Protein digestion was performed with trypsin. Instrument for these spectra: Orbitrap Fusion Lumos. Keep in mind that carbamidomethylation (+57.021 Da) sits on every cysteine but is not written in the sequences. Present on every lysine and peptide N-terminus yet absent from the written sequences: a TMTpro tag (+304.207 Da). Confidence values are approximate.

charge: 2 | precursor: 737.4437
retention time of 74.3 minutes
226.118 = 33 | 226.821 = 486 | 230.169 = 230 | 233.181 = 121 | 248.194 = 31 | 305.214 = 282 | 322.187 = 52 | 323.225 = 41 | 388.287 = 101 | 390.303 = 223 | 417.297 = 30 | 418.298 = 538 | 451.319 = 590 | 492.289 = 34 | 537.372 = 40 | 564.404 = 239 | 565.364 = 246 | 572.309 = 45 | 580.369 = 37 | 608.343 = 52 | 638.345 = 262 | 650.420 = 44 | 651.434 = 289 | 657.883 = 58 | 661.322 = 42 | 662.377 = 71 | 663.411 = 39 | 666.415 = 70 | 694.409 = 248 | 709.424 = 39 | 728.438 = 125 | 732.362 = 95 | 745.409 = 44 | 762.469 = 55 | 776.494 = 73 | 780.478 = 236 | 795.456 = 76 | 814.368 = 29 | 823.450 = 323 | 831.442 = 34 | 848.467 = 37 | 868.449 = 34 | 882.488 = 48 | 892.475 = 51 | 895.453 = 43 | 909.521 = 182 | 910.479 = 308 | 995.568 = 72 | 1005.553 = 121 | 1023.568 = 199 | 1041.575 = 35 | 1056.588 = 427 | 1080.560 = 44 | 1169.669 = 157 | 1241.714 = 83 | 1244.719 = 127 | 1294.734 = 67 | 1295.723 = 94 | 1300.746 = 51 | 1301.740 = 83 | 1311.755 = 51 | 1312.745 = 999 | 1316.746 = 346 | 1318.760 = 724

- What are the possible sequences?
  LFEESLK, probability 99%

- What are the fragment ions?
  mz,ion
451.319,y1
564.404,y2
651.434,y3
780.478,y4
909.521,y5
1056.588,y6
418.298,b1
565.364,b2
694.409,b3
823.450,b4
910.479,b5
1023.568,b6
762.469,y4-H2O
892.475,b5-H2O
1005.553,b6-H2O
390.303,a1
537.372,a2
666.415,a3
795.456,a4
882.488,a5
995.568,a6
728.438,precursor-H2O 2+
305.214,intact tag

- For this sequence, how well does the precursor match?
  With a calculated m/z of 737.4441, the error comes to -0.5 ppm.

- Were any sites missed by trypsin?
  Zero.